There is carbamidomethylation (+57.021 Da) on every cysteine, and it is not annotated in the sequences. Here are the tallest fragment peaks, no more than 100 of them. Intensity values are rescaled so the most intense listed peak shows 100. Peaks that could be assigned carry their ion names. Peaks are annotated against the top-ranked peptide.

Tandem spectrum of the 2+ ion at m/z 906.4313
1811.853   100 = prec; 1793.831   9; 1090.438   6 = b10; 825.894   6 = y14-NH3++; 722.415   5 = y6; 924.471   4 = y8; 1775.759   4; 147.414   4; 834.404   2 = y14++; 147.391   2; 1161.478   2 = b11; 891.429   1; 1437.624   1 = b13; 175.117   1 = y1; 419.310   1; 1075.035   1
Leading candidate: GSPPYRDDSDAIYISR (0.90)
Mods: none | Theoretical neutral mass: 1810.8486 Da | Residues whose order the peaks leave open: G1-S2, P3-D8, S9-D10, I12-Y13, I14-S15

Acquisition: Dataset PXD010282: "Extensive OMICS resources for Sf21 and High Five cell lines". Species listed for the study: Spodoptera frugiperda and Trichoplusia ni. The sample: strain: High Five; material: cells; extract: tryptic peptides, high pH reversed-phase prefractionated; method: MaxQuant Andromeda peak list, HCD FTMS. Protease for the digest: trypsin. Note that fragments of known charge are reported as if singly charged.